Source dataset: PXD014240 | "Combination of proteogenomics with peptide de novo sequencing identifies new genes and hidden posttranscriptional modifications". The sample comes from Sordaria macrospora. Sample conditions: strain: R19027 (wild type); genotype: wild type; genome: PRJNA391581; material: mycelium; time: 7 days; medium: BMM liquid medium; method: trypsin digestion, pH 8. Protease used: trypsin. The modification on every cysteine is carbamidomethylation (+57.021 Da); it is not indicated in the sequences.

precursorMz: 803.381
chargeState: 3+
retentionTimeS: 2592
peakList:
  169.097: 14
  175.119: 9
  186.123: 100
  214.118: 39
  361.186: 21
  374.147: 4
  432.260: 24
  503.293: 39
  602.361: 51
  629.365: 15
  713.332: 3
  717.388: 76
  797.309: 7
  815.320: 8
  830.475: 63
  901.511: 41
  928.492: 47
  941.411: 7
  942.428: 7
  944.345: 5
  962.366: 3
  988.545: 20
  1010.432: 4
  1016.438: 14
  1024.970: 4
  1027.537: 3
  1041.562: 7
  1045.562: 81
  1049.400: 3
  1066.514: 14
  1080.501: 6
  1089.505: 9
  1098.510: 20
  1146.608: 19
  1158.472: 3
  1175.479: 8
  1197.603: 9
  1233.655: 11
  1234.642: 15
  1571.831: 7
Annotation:
175.119 y1
432.260 y4
503.293 y5
602.361 y6
717.388 y7
830.475 y8
901.511 y9
988.545 y10
1045.562 y11
1146.608 y12
1233.655 y13
214.118 b2
361.186 b3
713.332 b7
941.411 b10
1175.479 b12
1089.505 y23-17^2
1010.432 b11-18
1158.472 b12-17
186.123 a2
Candidate: NVFASGHGGNSM(+15.99)STGSALN(+0.98)VAGSIR
Probability correct: 99%
Chemical formula: C98H158N32O37S; Explained intensity: 75%; Protein match: non-specific serine/threonine protein kinase (SMACR_00815, A0A8S8ZXH6); Position in protein: 91-115; Protein's organism: Sordaria macrospora